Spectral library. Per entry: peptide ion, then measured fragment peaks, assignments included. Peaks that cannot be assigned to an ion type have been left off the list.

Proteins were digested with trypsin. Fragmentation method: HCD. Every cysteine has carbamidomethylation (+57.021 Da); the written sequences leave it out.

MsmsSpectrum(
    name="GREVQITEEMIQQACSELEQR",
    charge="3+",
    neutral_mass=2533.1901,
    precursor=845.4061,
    peaks=[(175.119, 16, "y1+"), (200.139, 5, "internal VQ-CO"), (215.139, 5, "internal IT"), (228.134, 50, "internal VQ"), (231.097, 7, "internal TE"), (242.150, 21, "internal QI"), (257.124, 9, "internal QQ"), (259.092, 7, "internal EE"), (303.177, 30, "y2+"), (341.218, 21, "internal VQI"), (360.140, 11, "internal TEE"), (432.220, 22, "y3+"), (448.234, 19, "b8-H2O++"), (457.241, 5, "b8++"), (491.180, 5, "internal TEEM"), (521.762, 28, "b9++"), (545.304, 28, "y4+"), (551.750, 8, "y9-H2O++"), (570.299, 15, "b5+"), (587.282, 10, "b10++"), (615.780, 17, "y10-H2O++"), (655.387, 10, "a6+"), (674.348, 15, "y5+"), (683.383, 30, "b6+"), (761.378, 48, "y6+"), (771.882, 6, "b13++"), (784.432, 13, "b7+"), (807.401, 7, "b14++"), (807.902, 9, "b14++ isotope"), (903.398, 5, "y7-H2O+"), (904.387, 6, "y7-NH3+"), (913.473, 23, "b8+"), (921.409, 94, "y7+"), (992.445, 100, "y8+"), (1014.521, 8, "a9+"), (1042.516, 82, "b9+"), (1102.492, 5, "y9-H2O+"), (1103.480, 19, "y9-NH3+"), (1120.504, 73, "y9+"), (1145.560, 13, "a10+"), (1173.555, 99, "b10+"), (1230.551, 7, "y10-H2O+"), (1231.536, 29, "y10-NH3+"), (1248.562, 67, "y10+"), (1258.644, 21, "a11+"), (1286.639, 56, "b11+"), (1361.646, 14, "y11+"), (1414.697, 23, "b12+"), (1542.754, 5, "b13+"), (1613.787, 5, "b14+")]
)
How sure: 0.99

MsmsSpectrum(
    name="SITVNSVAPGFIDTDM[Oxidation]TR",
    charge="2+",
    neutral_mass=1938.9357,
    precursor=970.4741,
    peaks=[(173.128, 9, "a2+"), (175.119, 1, "y1+"), (201.123, 11, "b2+"), (202.082, 2, "internal NS"), (214.118, 2, "internal VN"), (258.144, 1, "internal SVA"), (283.140, 5, "internal VNS-H2O"), (284.160, 17, "b3-H2O+"), (301.150, 6, "internal VNS"), (302.171, 12, "b3+"), (315.166, 6, "internal TVN"), (355.197, 2, "internal SVAP"), (359.204, 2, "y3-CH4SO+"), (372.188, 4, "internal NSVA"), (373.244, 1, "a4+"), (383.229, 12, "b4-H2O+"), (401.239, 3, "b4+"), (402.198, 3, "internal TVNS"), (423.202, 6, "y3+"), (497.272, 3, "b5-H2O+"), (515.282, 2, "b5+"), (538.229, 1, "y4+"), (575.278, 5, "y5-CH4SO+"), (584.304, 7, "b6-H2O+"), (584.769, 4, "y10++"), (602.314, 3, "b6+"), (620.288, 2, "y11++"), (639.276, 10, "y5+"), (683.372, 3, "b7-H2O+"), (690.305, 2, "y6-CH4SO+"), (701.381, 1, "b7+"), (754.303, 6, "y6+"), (754.409, 3, "b8-H2O+"), (755.398, 1, "b8-NH3+"), (772.419, 1, "b8+"), (803.389, 2, "y7-CH4SO+"), (867.387, 5, "y7+"), (1007.478, 4, "y9-CH4SO+"), (1014.455, 3, "y8+"), (1071.476, 9, "y9+"), (1104.531, 56, "y10-CH4SO+"), (1150.518, 3, "y10-H2O+"), (1168.529, 100, "y10+"), (1175.567, 31, "y11-CH4SO+"), (1221.555, 3, "y11-H2O+"), (1239.566, 55, "y11+"), (1274.635, 7, "y12-CH4SO+"), (1338.633, 12, "y12+"), (1361.667, 7, "y13-CH4SO+"), (1425.664, 11, "y13+"), (1475.709, 10, "y14-CH4SO+"), (1522.686, 3, "y14-NH3+"), (1539.707, 14, "y14+"), (1638.777, 1, "y15+")]
)
How sure: 0.99

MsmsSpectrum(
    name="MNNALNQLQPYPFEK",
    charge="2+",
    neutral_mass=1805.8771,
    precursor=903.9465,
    peaks=[(147.113, 5, "y1+"), (186.087, 4, "internal NA"), (217.133, 3, "internal PF-CO"), (229.064, 2, "b2-NH3+"), (229.093, 5, "internal NN"), (233.128, 2, "internal PY-CO"), (243.108, 5, "internal NQ"), (245.128, 5, "internal PF"), (246.090, 20, "b2+"), (258.144, 6, "y2-H2O+"), (261.123, 3, "internal PY"), (276.155, 8, "y2+"), (299.171, 4, "internal NAL"), (300.130, 12, "internal NNA"), (343.107, 6, "b3-NH3+"), (356.192, 5, "internal LNQ"), (360.133, 21, "b3+"), (374.171, 12, "internal PFE"), (389.181, 2, "internal QPY"), (403.176, 4, "a4+"), (413.214, 5, "internal NNAL"), (414.144, 7, "b4-NH3+"), (423.224, 6, "y3+"), (431.171, 22, "b4+"), (484.251, 4, "internal NQLQ"), (502.265, 6, "y4-H2O+"), (505.244, 2, "internal PYPF"), (516.259, 3, "a5+"), (520.276, 97, "y4+"), (527.227, 6, "b5-NH3+"), (544.255, 7, "b5+"), (634.286, 6, "internal PYPFE"), (641.271, 5, "b6-NH3+"), (658.297, 4, "b6+"), (683.340, 9, "y5+"), (762.381, 4, "y6-H2O+"), (769.329, 8, "b7-NH3+"), (780.392, 100, "y6+"), (786.356, 6, "b7+"), (882.413, 7, "b8-NH3+"), (890.440, 13, "y7-H2O+"), (891.425, 33, "y7-NH3+"), (899.438, 5, "b8+"), (908.450, 10, "y7+"), (1010.472, 6, "b9-NH3+"), (1021.534, 21, "y8+"), (1027.498, 3, "b9+"), (1131.580, 3, "y9-H2O+"), (1132.567, 7, "y9-NH3+"), (1149.592, 14, "y9+"), (1246.609, 6, "y10-NH3+"), (1263.634, 47, "y10+"), (1287.614, 2, "b11+"), (1359.692, 3, "y11-NH3+"), (1376.717, 26, "y11+"), (1447.753, 10, "y12+"), (1561.797, 5, "y13+")]
)
How sure: 0.99